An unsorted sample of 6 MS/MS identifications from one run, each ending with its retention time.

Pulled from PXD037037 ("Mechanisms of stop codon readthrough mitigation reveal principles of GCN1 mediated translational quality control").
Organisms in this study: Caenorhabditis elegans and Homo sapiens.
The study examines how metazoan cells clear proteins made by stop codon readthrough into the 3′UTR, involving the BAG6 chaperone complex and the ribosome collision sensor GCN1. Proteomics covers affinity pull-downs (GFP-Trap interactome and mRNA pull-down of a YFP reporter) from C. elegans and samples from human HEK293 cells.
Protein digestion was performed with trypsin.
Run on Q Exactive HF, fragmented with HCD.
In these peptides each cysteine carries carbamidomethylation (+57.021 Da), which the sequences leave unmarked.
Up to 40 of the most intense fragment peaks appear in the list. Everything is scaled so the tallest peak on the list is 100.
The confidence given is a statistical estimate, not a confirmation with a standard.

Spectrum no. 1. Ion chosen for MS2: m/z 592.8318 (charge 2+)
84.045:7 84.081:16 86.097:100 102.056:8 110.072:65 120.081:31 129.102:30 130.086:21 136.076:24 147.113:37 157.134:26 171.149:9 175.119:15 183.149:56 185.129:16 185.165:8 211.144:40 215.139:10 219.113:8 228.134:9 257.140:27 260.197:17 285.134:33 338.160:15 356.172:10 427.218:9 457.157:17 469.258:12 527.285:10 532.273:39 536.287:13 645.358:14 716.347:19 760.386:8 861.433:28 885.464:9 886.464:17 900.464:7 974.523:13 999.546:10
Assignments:
147.113 y1 +K
532.273 y5
645.358 y6 +L
760.386 y7 +D
861.433 y8 +T
974.523 y9 +L
536.287 y10^2 +P
211.144 b2 +LP
129.102 y1-H2O
130.086 y1-NH3
527.285 y10-H2O^2
183.149 a2
215.139 internal-LT
427.218 internal-PLTD
84.081 imm. K-NH3
86.097 imm. L/I
Best match: LPLTDLPSNSK (confidence 99%)
Likely also present: HFALPDEDLK (2+), giving y2 260.197, b2 285.134, b3 356.172, b4 469.258, y6 716.347, y8 900.464
Elution time: 81.7 minutes

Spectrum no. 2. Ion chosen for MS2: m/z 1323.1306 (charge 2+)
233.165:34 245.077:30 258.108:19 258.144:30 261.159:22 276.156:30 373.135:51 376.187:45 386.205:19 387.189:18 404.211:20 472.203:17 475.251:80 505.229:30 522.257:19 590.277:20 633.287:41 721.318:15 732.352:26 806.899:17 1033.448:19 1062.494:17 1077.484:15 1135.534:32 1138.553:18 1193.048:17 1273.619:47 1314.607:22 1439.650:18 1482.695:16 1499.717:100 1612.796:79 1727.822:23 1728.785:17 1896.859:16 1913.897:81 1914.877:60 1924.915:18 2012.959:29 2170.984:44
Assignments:
276.156 y2 +EK
404.211 y3 +Q
475.251 y4 +A
590.277 y5 +D
721.318 y6 +M
1273.619 y11
1499.717 y13 +PE
1612.796 y14 +L
806.899 y14^2
1727.822 y15 +D
1913.897 y17 +GE
2012.959 y18 +V
1135.534 y20^2 +EQ
1193.048 y21^2 +D
261.159 b2 +FL
376.187 b3 +D
505.229 b4 +E
633.287 b5 +Q
732.352 b6 +V
1033.448 b9 +GED
1924.915 b17
2170.984 b19 +MD
258.144 y2-H2O
386.205 y3-H2O
387.189 y3-NH3
1482.695 y13-NH3
1896.859 y17-NH3
1062.494 y19-NH3^2
233.165 a2
1314.607 prec-NH3^2
245.077 internal-DE
258.108 internal-EQ
373.135 internal-DEQ
472.203 internal-DEQV
Best match: FLDEQVGEDLPEPVRAEMDAQEK (confidence 99%)
Elution time: 136.7 minutes

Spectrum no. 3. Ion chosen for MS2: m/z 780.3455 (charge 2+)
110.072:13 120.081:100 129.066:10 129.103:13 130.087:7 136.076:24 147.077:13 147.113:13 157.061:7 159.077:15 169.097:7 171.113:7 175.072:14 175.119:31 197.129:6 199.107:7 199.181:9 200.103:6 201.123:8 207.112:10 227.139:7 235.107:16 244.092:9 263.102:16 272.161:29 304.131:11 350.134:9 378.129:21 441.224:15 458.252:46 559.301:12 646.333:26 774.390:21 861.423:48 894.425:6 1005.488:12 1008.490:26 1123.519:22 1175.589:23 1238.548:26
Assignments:
175.119 y1 +R
458.252 y3 +PW
559.301 y4 +T
646.333 y5 +S
774.390 y6 +Q
861.423 y7 +S
1008.490 y8 +F
1123.519 y9 +D
1238.548 y10 +D
175.072 b2 +SS
441.224 y3-NH3
157.061 b2-H2O
304.131 b3-H2O
147.077 a2
171.113 internal-TP-CO
199.107 internal-TP
207.112 internal-SF-CO
235.107 internal-SF
263.102 internal-FD
350.134 internal-SFD
378.129 internal-FDD
120.081 imm. F
Best match: SSFDDFSQSTPWR (confidence 99%)
Elution time: 113.5 minutes

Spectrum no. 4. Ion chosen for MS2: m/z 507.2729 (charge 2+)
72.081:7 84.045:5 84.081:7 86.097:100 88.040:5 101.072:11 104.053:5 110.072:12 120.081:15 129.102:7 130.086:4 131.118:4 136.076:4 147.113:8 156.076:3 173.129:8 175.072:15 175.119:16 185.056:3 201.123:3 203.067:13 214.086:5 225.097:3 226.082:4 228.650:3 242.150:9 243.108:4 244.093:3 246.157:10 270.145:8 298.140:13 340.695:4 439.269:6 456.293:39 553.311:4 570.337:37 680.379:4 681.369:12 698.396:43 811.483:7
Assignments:
175.119 y1 +R
246.157 y2 +A
456.293 y4 +PL
228.650 y4^2
570.337 y5 +N
698.396 y6 +Q
811.483 y7 +I
203.067 b2 +DS
439.269 y4-NH3
553.311 y5-NH3
681.369 y6-NH3
185.056 b2-H2O
298.140 b3-H2O
88.040 a1
175.072 a2
173.129 internal-SI-CO
201.123 internal-SI
242.150 internal-IQ
243.108 internal-QN
84.045 imm. Q-NH3
86.097 imm. L/I
101.072 imm. Q
Best match: DSIQNPLAR (confidence 99%)
Elution time: 68.7 minutes

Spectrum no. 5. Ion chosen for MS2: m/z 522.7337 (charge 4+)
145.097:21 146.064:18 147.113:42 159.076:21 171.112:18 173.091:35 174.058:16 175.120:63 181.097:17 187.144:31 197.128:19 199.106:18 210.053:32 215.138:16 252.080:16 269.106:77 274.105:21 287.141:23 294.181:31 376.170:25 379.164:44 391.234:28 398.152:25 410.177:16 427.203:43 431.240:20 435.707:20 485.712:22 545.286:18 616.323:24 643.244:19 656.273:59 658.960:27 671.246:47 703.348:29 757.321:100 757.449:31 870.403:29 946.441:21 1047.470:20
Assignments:
147.113 y1 +K
294.181 y2 +F
431.240 y3 +H
545.286 y4 +N
616.323 y5 +A
703.348 y6 +S
946.441 y9 +GDA
1047.470 y10 +T
269.106 b2 +MH
398.152 b3 +E
671.246 b6 +SGE
274.105 internal-ESG
410.177 internal-SANH
Best match: MHESGEPTTATGDASANHFK (confidence 99%)
Elution time: 35.7 minutes

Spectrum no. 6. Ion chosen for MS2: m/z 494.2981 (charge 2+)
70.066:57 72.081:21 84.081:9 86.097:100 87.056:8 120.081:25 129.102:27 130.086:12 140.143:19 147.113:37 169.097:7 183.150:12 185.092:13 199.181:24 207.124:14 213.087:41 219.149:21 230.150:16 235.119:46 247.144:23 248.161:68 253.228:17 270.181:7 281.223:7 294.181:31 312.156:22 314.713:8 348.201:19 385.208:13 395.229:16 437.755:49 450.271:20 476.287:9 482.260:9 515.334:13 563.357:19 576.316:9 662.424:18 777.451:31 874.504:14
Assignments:
147.113 y1 +K
294.181 y2 +F
450.271 y4 +GV
563.357 y5 +L
662.424 y6 +V
777.451 y7 +D
874.504 y8 +P
437.755 y8^2
129.102 y1-H2O
130.086 y1-NH3
183.150 a2
185.092 internal-PD-CO
213.087 internal-PD
219.149 internal-VF-CO
247.144 internal-VF
270.181 internal-VLG
312.156 internal-PDV
385.208 internal-DVLG
482.260 internal-PDVLG
70.066 imm. P
72.081 imm. V
84.081 imm. K-NH3
86.097 imm. L/I
120.081 imm. F
Best match: LPDVLGVFK (confidence 99%)
Elution time: 141.3 minutes